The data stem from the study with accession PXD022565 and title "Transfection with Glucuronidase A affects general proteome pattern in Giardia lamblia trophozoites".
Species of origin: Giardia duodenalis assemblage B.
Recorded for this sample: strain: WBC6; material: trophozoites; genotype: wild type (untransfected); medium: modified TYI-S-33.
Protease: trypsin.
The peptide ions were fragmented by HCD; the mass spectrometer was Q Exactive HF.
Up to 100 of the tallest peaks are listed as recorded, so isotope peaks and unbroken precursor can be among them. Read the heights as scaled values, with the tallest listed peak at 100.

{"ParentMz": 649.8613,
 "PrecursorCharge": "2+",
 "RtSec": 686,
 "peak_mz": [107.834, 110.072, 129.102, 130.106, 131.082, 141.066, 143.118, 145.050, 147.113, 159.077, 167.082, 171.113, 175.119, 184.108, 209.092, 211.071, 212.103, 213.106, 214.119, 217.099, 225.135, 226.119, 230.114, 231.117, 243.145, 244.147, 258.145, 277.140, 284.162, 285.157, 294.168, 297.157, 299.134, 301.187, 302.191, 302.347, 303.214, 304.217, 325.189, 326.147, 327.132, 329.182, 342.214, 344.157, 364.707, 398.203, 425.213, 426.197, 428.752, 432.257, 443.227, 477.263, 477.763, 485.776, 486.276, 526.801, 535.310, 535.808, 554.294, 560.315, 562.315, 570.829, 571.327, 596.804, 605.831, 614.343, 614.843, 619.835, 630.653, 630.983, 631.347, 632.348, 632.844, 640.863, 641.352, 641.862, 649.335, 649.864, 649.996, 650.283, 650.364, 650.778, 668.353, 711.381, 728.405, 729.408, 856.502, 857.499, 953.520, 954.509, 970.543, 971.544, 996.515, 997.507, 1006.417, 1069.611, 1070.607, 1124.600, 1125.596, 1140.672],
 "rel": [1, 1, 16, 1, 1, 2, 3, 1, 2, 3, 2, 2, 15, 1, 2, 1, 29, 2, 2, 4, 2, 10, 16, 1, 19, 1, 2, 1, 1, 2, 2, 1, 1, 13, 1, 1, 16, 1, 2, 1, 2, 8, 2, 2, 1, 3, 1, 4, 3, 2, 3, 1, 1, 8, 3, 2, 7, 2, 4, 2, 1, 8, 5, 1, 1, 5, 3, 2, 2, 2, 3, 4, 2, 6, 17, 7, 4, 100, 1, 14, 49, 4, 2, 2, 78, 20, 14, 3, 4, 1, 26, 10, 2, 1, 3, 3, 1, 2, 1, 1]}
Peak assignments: 131.082 (a2) | 141.066 (b2-H2O) | 143.118 (int(AV-CO)) | 159.077 (b2) | 171.113 (int(AV)) | 175.119 (y1) | 212.103 (b3-H2O) | 213.106 (b3-H2O 13C) | 214.119 (int(VN)) | 230.114 (b3) | 231.117 (b3 13C) | 243.145 (int(NK)) | 244.147 (int(NK) 13C) | 258.145 (int(EK)) | 285.157 (int(AVN)) | 297.157 (int(PAQ)) | 301.187 (a4) | 302.191 (a4 13C) | 303.214 (y2) | 304.217 (y2 13C) | 329.182 (b4) | 342.214 (int(VNK)) | 364.707 (y6++) | 425.213 (b5-H2O) | 426.197 (b5-NH3) | 428.752 (y7++) | 432.257 (y3) | 443.227 (b5) | 477.263 (y8-NH3++) | 477.763 (y8-NH3++ 13C) | 485.776 (y8++) | 486.276 (y8++ 13C) | 526.801 (y9-NH3++) | 535.310 (y9++) | 535.808 (y9++ 13C) | 554.294 (b6-NH3) | 560.315 (y4) | 562.315 (y10-NH3++) | 570.829 (y10++) | 571.327 (y10++ 13C) | 605.831 (y11-NH3++) | 614.343 (y11++) | 614.843 (y11++ 13C) | 631.347 (y5) | 640.863 (precursor-H2O++) | 641.352 (precursor-NH3++) | 649.864 (precursor++) | 650.364 (precursor++ 13C) | 711.381 (y6-NH3) | 728.405 (y6) | 729.408 (y6 13C) | 856.502 (y7) | 857.499 (y7 13C) | 953.520 (y8-NH3) | 970.543 (y8) | 971.544 (y8 13C) | 996.515 (b10) | 1069.611 (y9) | 1070.607 (y9 13C) | 1124.600 (b11) | 1125.596 (b11 13C)
Interpretation: ASAVNKPAQEKR
Confidence in the match: 99%
Other contenders: n/a
Modifications: none
Monoisotopic mass: 1297.7102 Da
Bonds covered: 11 of 11
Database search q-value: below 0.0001
Neutral mass: 1297.708 Da
Residues the ladder does not order: none